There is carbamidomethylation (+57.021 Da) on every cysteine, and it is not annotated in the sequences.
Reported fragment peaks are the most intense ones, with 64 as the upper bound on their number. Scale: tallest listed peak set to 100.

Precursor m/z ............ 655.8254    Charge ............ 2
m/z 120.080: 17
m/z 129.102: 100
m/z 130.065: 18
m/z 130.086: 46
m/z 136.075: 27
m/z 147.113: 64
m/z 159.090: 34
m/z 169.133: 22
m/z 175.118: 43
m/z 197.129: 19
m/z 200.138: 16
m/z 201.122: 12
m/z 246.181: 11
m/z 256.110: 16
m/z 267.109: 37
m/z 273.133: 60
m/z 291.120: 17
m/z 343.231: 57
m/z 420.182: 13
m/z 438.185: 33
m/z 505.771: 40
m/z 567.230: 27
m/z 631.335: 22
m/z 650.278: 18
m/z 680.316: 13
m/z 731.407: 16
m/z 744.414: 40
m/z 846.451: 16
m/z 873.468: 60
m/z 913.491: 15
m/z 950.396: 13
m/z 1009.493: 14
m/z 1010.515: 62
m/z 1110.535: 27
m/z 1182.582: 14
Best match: NWHEINSSPVK (prob. 99%)
Modifications: none | Monoisotopic mass: 1309.6415 Da | Mass error: -4.0 ppm | Intensity explained: 73% | Backbone bonds with an ion: 7 of 10 | Protein: Myomesin 2 (Myom2, A0A8I6AC90) | Species: Rattus norvegicus | Observed mass: 1309.636 Da | Order not shown by the fragments: N1-W2, N6-S8
Assignments: 147.11 (y1), 246.18 (y2), 343.23 (y3), 631.34 (y6), 744.41 (y7), 873.47 (y8), 1010.52 (y9), 505.77 (y9++), 438.19 (b3), 567.23 (b4), 680.32 (b5), 129.10 (y1-H2O), 130.09 (y1-NH3), 420.18 (b3-H2O), 950.40 (b8-H2O), 273.13 (a2), 169.13 (int. PV-CO), 197.13 (int. PV), 267.11 (int. HE), 159.09 (Imm-W)

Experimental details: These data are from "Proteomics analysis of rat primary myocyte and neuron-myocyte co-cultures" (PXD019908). The biological source of the sample is Rattus norvegicus. For digestion, trypsin was used. Instrument of acquisition: Q Exactive.